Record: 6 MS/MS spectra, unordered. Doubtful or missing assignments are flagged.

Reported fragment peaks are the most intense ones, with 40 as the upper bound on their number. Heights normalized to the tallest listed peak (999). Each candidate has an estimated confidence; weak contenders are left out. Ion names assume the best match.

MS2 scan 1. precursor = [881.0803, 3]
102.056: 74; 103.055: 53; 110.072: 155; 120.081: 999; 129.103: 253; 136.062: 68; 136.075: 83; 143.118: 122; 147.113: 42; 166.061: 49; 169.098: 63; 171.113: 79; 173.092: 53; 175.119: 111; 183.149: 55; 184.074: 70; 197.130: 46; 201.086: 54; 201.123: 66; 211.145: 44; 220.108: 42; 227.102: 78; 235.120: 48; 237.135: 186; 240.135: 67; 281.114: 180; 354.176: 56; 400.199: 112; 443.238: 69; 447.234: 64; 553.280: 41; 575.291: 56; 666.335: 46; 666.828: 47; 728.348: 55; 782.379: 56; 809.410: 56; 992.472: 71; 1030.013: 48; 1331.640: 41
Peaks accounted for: [(175.12, "y1"), (447.23, "y5"), (575.29, "y6"), (809.41, "y8"), (171.11, "b2"), (992.47, "y11-H3PO4"), (553.28, "y12-H3PO4^2"), (1331.64, "y14-H3PO4"), (666.34, "y14-H3PO4^2"), (1030.01, "y21-H3PO4^2"), (354.18, "b4-H2O"), (143.12, "a2"), (102.06, "Imm-E"), (110.07, "Imm-H")]
ID: AVNSLPHDHGLAPEIGGS(ph)PHQAGSGR
Match confidence: 90%

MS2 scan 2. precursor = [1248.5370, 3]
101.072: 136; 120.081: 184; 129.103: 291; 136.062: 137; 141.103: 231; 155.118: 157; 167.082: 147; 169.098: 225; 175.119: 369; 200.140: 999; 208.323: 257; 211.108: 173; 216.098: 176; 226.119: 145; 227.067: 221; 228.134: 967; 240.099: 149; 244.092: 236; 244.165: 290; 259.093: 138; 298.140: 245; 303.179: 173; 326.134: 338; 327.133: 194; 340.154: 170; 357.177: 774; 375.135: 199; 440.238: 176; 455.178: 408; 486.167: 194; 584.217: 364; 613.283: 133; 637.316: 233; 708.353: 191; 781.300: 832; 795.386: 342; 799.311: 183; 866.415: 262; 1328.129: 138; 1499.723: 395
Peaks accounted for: [(175.12, "y1"), (303.18, "y2"), (440.24, "y3"), (228.13, "b2"), (357.18, "b3"), (637.32, "y6-H3PO4"), (708.35, "y7-H3PO4"), (795.39, "y8-H3PO4"), (866.42, "y9-H3PO4"), (211.11, "b2-NH3"), (340.15, "b3-NH3"), (200.14, "a2"), (141.10, "int(PA-CO)"), (169.10, "int(PA)"), (216.10, "int(SQ)"), (244.09, "int(QD)"), (298.14, "int(EPA)"), (375.14, "int(MQD)"), (101.07, "Imm-Q")]
ID: NIEMQDMEPASQMTGLTGDTNVESAQASAGS(ph)AHQR selected as M+1
Match confidence: 80%

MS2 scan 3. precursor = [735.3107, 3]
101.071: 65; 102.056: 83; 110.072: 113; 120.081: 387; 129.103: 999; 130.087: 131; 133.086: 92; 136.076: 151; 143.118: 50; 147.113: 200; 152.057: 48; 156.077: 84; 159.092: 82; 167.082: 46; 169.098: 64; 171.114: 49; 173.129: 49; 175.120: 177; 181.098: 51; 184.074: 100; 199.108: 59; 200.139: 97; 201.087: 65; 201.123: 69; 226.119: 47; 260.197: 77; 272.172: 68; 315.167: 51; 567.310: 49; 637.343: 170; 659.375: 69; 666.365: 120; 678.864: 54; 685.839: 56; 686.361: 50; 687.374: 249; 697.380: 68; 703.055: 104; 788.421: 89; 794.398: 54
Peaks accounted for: [(147.11, "y1"), (260.20, "y2"), (659.38, "y6"), (788.42, "y7"), (200.14, "b2"), (315.17, "b3"), (129.10, "y1-H2O"), (130.09, "y1-NH3"), (101.07, "Imm-Q"), (102.06, "Imm-E")]
ID: AKDDAEDS(ph)DEMKEAAEQLK selected as M+1
Match confidence: 90%

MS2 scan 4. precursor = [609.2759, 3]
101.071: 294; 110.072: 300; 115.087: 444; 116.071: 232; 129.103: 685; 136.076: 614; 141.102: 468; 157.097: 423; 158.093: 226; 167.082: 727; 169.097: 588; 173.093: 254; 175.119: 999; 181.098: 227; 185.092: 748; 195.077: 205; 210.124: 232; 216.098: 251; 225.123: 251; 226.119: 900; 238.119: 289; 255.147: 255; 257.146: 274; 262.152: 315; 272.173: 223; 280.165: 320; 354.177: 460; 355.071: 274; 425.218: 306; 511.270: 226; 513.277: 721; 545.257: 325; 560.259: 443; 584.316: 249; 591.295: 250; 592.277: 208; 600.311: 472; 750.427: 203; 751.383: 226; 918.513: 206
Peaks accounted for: [(175.12, "y1"), (272.17, "y2"), (513.28, "y5"), (257.15, "y5^2"), (584.32, "y6"), (158.09, "y1-NH3"), (255.15, "y2-NH3"), (226.12, "int(APG)"), (101.07, "Imm-Q"), (136.08, "Imm-Y")]
ID: NS(ph)PYSQSIPSTAPGSPR
Match confidence: 30%
Not ruled out: NSPYSQS(ph)IPSTAPGSPR (15%); NSPYSQSIPS(ph)TAPGSPR (10%); NSPY(ph)SQSIPSTAPGSPR (5%)

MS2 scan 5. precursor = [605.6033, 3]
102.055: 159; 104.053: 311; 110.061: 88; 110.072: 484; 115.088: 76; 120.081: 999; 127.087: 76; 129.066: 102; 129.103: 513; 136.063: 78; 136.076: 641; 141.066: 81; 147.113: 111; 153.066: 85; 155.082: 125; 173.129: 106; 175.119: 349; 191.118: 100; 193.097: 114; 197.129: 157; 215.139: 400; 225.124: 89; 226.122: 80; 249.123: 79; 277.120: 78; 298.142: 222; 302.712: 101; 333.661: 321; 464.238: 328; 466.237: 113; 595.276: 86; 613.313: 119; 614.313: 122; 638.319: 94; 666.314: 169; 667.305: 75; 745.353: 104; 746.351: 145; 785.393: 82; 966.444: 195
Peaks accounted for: [(147.11, "y1"), (129.10, "y1-H2O"), (141.07, "b2-H3PO4"), (120.08, "Imm-F")]
ID: S(ph)AGPGSGSGGGSAGGGKFNPK selected as M+1
Match confidence: 20%
Not ruled out: QPSEQPPS(ph)MTAFMRK (10%); SAGPGSGSGGGS(ph)AGGGKFNPK selected as M+1 (10%); SAGPGSGS(ph)GGGSAGGGKFNPK selected as M+1 (5%)

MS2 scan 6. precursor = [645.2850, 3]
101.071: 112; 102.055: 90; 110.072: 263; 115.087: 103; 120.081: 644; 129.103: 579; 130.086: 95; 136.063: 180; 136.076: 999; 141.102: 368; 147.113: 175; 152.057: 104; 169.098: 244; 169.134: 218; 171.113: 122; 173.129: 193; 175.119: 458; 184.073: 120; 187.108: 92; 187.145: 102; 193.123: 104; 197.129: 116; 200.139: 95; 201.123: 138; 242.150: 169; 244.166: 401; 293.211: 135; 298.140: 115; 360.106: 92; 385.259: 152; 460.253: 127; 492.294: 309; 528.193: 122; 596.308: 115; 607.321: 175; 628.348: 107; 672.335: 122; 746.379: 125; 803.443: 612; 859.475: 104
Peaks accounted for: [(175.12, "y1"), (492.29, "y4"), (607.32, "y5"), (803.44, "y7"), (187.11, "b2"), (169.10, "b2-H2O"), (528.19, "b5-H2O"), (169.13, "int(PV-CO)"), (171.11, "int(GL)"), (197.13, "int(PV)"), (360.11, "int(DDE)"), (101.07, "Imm-Q"), (102.06, "Imm-E"), (120.08, "Imm-F"), (136.08, "Imm-Y")]
ID: SVDDEVNQY(ph)PVDGLFR selected as M+1
Match confidence: 60%
Not ruled out: S(ph)VDDEVNQYPVDGLFR selected as M+1 (25%)

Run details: Sample organism: Neurospora crassa. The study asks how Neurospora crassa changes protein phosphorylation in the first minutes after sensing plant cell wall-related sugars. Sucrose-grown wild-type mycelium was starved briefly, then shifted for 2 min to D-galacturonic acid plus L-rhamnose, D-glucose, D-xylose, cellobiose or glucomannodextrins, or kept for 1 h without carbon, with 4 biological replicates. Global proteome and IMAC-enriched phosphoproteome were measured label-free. Proteins were digested with trypsin. The data come from Q Exactive.